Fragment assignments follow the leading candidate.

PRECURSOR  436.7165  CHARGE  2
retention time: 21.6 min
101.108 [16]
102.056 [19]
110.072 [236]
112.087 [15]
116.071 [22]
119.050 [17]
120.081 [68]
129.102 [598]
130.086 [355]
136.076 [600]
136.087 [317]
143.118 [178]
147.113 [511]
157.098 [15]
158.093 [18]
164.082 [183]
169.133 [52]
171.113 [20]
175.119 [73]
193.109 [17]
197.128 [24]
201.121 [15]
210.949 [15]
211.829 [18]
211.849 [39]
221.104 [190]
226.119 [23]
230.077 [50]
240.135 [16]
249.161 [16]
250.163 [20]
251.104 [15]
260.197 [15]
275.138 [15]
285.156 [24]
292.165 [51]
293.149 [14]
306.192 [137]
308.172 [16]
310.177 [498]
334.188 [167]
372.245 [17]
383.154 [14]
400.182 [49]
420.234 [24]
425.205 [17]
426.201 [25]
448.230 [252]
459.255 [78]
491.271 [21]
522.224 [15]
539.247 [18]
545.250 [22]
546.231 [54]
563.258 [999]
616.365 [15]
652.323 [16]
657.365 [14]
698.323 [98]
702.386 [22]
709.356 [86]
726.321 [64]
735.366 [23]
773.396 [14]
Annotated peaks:
ion	m/z
b5	563.258
imm Y	136.076
y1-H2O	129.102
y1	147.113
y2	310.177
y1-NH3	130.086
a1	136.087
b4	448.230
imm H	110.072
b2	221.104
b1	164.082
internal-GI-CO	143.118
b3	334.188
a3	306.192
a6	698.323
y6	709.356
b6	726.321
b5-NH3	546.231
y2-H2O	292.165
internal-ND	230.077
internal-GIND	400.182
internal-GIN	285.156
a4	420.234
b5-H2O	545.250
internal-GI	171.113
y4	539.247
a2	193.109
y3	425.205
imm K	101.108
y4-NH3	522.224
y2-NH3	293.149
Possible identities: {"[Delta:H(2)C(2)]-HGINDYK": "45%", "[Delta:H(2)C(2)]-HGLNDYK": "45%"}
Observed mass: 871.418 Da

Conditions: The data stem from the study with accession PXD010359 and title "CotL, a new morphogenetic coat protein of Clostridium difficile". The sample analysed here came from Clostridioides difficile 630. Sample conditions: strain: 630; material: spores; extract: total spore proteins, urea 8 M. The sample was digested using trypsin. MS instrument: Q Exactive HF | fragmentation: HCD.